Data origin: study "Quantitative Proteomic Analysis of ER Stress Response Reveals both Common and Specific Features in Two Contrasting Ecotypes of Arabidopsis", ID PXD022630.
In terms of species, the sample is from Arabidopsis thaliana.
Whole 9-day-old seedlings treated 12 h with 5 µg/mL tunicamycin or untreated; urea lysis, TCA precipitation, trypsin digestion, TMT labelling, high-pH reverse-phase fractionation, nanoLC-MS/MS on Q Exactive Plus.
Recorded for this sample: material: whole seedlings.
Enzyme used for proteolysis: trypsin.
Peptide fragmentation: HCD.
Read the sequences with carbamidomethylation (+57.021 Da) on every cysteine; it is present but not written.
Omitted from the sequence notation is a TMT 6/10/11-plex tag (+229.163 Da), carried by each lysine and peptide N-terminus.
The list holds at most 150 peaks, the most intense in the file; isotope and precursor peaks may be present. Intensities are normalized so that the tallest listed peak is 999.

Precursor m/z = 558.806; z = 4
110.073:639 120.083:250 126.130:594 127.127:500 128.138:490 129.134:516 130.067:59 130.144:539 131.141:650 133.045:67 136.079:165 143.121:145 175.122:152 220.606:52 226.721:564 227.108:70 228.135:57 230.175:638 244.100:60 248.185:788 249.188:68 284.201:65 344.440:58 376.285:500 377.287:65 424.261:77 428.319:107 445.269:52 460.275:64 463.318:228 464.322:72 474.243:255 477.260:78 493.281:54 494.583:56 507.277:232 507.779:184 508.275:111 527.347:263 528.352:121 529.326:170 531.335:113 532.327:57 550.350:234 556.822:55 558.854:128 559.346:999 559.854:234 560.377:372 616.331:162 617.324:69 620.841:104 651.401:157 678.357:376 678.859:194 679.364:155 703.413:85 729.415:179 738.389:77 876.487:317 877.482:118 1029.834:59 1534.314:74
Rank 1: EEQIFHVQDPETSSK
Chance of being right: 0.99
Lower-ranked matches: none found
Modified residues: only the fixed ones | Elemental formula: C92[13C]8H156N22[15N]2O33 | Monoisotopic mass: 2231.1476 Da | Stretches of unproven order: E1-Q3, V7-Q8, P10-E11
Fragment matches: 110.07 immonium H, 120.08 immonium F, 126.13 reporter, 127.13 reporter, 128.14 reporter, 129.13 reporter, 130.14 reporter, 131.14 reporter, 227.11 PE internal, 228.14 VQ internal, 230.18 tag ion, 244.10 QD internal, 376.29 y1, 377.29 y1 isotope, 460.28 a2, 463.32 y2, 464.32 y2 isotope, 507.28 b6(2+), 507.78 b6(2+) isotope, 508.28 b6(2+) 2nd isotope, 550.35 y3, 616.33 b3, 617.32 b3 isotope, 620.84 b8(2+), 651.40 y4, 678.36 b9(2+), 678.86 b9(2+) isotope, 679.36 b9(2+) 2nd isotope, 729.42 b4, 876.49 b5, 877.48 b5 isotope